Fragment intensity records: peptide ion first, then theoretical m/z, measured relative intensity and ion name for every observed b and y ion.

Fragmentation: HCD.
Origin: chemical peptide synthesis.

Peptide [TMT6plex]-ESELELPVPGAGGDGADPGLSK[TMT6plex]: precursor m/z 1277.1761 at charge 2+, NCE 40
359.213 11 "b1"
376.276 11 "y1"
446.245 7 "b2"
463.308 15 "y2"
575.287 36 "b3"
576.392 4 "y3"
633.413 4 "y4"
688.371 28 "b4"
714.370 1 "y14^2"
730.466 100 "y5"
817.414 78 "b5"
845.493 4 "y6"
916.530 1 "y7"
930.498 32 "b6"
973.552 8 "y8"
1027.551 9 "b7"
1126.619 6 "b8"
1145.600 1 "y10"
1202.621 3 "y11"
1427.733 7 "y14"
1623.854 1 "y16"

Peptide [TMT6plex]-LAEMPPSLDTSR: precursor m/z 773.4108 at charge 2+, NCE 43
175.119 35 "y1"
262.151 10 "y2"
343.254 45 "b1"
363.199 73 "y3"
414.291 39 "b2"
478.226 7 "y4"
543.334 100 "b3"
591.310 3 "y5"
674.374 51 "b4"
678.342 3 "y6"
771.427 2 "b5"
775.394 10 "y7"
872.447 29 "y8"
955.512 3 "b7"
1003.488 12 "y9"
1068.596 1 "b8"
1132.530 3 "y10"
1183.623 2 "b9"
1203.567 10 "y11"

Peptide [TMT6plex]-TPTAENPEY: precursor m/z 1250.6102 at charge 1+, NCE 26
331.218 18 "b1"
408.177 6 "y3"
522.219 3 "y4"
529.318 8 "b3"
600.355 14 "b4"
722.299 3 "y6"
729.398 43 "b5"
843.441 100 "b6"
920.400 47 "y8"
940.494 5 "b7"
1069.536 28 "b8"

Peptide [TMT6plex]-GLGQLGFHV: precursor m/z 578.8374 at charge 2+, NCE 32
255.145 94 "y2"
287.192 2 "b1"
400.276 5 "b2"
402.214 9 "y3"
457.297 4 "b3"
459.235 10 "y4"
520.298 69 "b8^2"
572.319 5 "y5"
585.356 31 "b4"
698.440 18 "b5"
755.461 67 "b6"
757.399 2 "y7"
902.530 100 "b7"

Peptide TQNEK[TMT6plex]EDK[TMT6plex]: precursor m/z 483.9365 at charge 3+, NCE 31
230.114 20 "b2"
344.156 2 "b3"
376.276 15 "y1"
415.732 1 "b5^2"
489.305 22 "y4^2"
491.303 12 "y2"
553.827 18 "y5^2"
610.848 100 "y6^2"
620.345 15 "y3"
674.877 3 "y7^2"

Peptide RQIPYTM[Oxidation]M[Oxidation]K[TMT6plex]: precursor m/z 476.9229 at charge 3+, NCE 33
248.156 8 "b4^2"
262.159 7 "y2^2"
285.167 13 "b2"
335.677 17 "y3^2"
376.276 54 "y1"
380.211 3 "b6^2"
386.201 7 "y4^2"
398.251 100 "b3"
453.729 3 "b7^2"
495.304 2 "b4"
516.259 12 "y6^2"
523.311 46 "y2"
658.367 42 "b5"
670.347 12 "y3"
759.415 17 "b6"
771.394 6 "y4"
906.450 3 "b7"

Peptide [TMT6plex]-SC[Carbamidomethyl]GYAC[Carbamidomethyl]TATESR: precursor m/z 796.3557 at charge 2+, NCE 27
175.119 15 "y1"
262.151 100 "y2"
317.202 21 "b1"
391.194 4 "y3"
477.233 12 "b2"
492.241 5 "y4"
534.254 6 "b3"
563.278 5 "y5"
664.326 3 "y6"
697.318 13 "b4"
768.355 18 "b5"
824.357 10 "y7"
895.394 11 "y8"
928.385 13 "b6"
1029.433 9 "b7"
1100.470 11 "b8"
1115.479 8 "y10"
1275.509 9 "y11"
1330.561 26 "b10"

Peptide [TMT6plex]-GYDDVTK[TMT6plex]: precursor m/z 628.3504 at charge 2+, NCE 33
287.192 19 "b1"
376.276 39 "y1"
450.255 14 "b2"
477.323 34 "y2"
565.282 83 "b3"
576.392 87 "y3"
680.309 100 "b4"
691.419 62 "y4"
779.377 15 "b5"
806.446 14 "y5"
880.425 8 "b6"
969.509 9 "y6"